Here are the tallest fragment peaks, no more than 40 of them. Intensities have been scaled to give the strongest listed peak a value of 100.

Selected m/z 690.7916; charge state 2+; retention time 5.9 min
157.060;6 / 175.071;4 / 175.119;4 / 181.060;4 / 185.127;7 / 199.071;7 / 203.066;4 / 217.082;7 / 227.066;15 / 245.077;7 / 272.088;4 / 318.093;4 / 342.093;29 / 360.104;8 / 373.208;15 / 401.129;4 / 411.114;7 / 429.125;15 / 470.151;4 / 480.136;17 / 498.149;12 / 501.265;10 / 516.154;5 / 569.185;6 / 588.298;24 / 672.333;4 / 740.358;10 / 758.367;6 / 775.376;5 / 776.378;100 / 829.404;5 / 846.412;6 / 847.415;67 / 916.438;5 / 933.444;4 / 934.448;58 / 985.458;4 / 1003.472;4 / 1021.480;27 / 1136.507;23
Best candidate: EDDSSASTSQSTR(+10.01) (prob. 0.99)
Calculated monoisotopic mass: 1379.5676 Da
Mass error: +0.7 ppm
Explained intensity: 82%
Protein match: Eukaryotic translation initiation factor 4B (EIF4B, P23588)
Order not fixed by the main ion series: E1-D2, S7-T8, S11-T12
Annotation: 185.13 y_1 | 373.21 y_3 | 501.27 y_4 | 588.30 y_5 | 776.38 y_7 | 847.42 y_8 | 934.45 y_9 | 1021.48 y_10 | 1136.51 y_11 | 245.08 b_2 | 360.10 b_3 | 758.37 y_7-H2O | 829.40 y_8-H2O | 916.44 y_9-H2O | 1003.47 y_10-H2O | 227.07 b_2-H2O | 342.09 b_3-H2O | 429.13 b_4-H2O | 516.15 b_5-H2O | 217.08 a_2 | 157.06 int(SS-H2O) | 175.07 int(SS) | 203.07 int(DS) | 318.09 int(DDS)

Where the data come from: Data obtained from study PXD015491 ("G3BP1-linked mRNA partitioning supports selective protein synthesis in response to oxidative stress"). Organism: Homo sapiens. Sample details: strain: PC-3; material: cells; extract: streptavidin pull-down of APEX-biotinylated proteins; silac mix: light empty-vector APEX control and heavy APEX-G3BP1. The peptides come from proteins digested with trypsin. Instrument: Orbitrap Fusion Lumos, HCD.